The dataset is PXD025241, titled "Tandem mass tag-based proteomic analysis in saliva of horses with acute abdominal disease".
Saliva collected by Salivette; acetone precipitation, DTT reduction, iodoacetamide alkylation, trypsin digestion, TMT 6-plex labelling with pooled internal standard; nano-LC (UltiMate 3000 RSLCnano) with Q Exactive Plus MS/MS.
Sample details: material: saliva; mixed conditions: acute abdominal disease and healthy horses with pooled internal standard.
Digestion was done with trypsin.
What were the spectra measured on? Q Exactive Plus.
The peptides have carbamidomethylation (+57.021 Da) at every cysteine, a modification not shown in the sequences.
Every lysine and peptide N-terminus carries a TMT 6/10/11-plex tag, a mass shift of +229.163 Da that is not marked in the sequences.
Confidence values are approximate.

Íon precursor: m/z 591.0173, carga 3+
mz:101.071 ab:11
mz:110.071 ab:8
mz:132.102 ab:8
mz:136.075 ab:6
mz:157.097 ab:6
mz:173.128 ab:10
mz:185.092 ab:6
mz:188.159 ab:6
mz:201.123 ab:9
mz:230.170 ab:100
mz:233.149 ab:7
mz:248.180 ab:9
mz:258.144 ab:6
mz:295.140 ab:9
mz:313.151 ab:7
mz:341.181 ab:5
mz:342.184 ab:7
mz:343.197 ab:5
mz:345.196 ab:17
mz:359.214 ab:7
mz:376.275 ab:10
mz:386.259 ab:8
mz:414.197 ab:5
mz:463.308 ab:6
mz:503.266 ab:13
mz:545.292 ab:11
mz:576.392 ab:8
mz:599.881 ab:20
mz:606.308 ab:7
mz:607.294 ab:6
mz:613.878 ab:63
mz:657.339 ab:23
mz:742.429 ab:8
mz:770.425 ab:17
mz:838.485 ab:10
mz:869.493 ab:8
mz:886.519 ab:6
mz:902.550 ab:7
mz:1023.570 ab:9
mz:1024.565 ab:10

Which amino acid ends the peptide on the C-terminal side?
It is leucine or isoleucine (L/I).

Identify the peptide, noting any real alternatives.
ESGPGLVKPSQTL - 0.99

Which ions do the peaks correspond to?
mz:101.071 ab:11 [imm Q]
mz:110.071 ab:8 [?]
mz:132.102 ab:8 [y1+]
mz:136.075 ab:6 [?]
mz:157.097 ab:6 [?]
mz:173.128 ab:10 [?]
mz:185.092 ab:6 [?]
mz:188.159 ab:6 [?]
mz:201.123 ab:9 [?]
mz:230.170 ab:100 [intact tag]
mz:233.149 ab:7 [y2+]
mz:248.180 ab:9 [?]
mz:258.144 ab:6 [?]
mz:295.140 ab:9 [internal PSQ-H2O]
mz:313.151 ab:7 [internal PSQ]
mz:341.181 ab:5 [?]
mz:342.184 ab:7 [?]
mz:343.197 ab:5 [y3-H2O+]
mz:345.196 ab:17 [?]
mz:359.214 ab:7 [b1+]
mz:376.275 ab:10 [?]
mz:386.259 ab:8 [?]
mz:414.197 ab:5 [internal PSQT]
mz:463.308 ab:6 [?]
mz:503.266 ab:13 [b3+]
mz:545.292 ab:11 [y5+]
mz:576.392 ab:8 [?]
mz:599.881 ab:20 [?]
mz:606.308 ab:7 [?]
mz:607.294 ab:6 [?]
mz:613.878 ab:63 [b8++]
mz:657.339 ab:23 [b5+]
mz:742.429 ab:8 [a6+]
mz:770.425 ab:17 [b6+]
mz:838.485 ab:10 [?]
mz:869.493 ab:8 [b7+]
mz:886.519 ab:6 [?]
mz:902.550 ab:7 [y6+]
mz:1023.570 ab:9 [?]
mz:1024.565 ab:10 [?]

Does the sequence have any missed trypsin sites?
None present.

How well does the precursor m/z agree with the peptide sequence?
The mass error is +0.4 ppm, as the calculated m/z is 591.0170.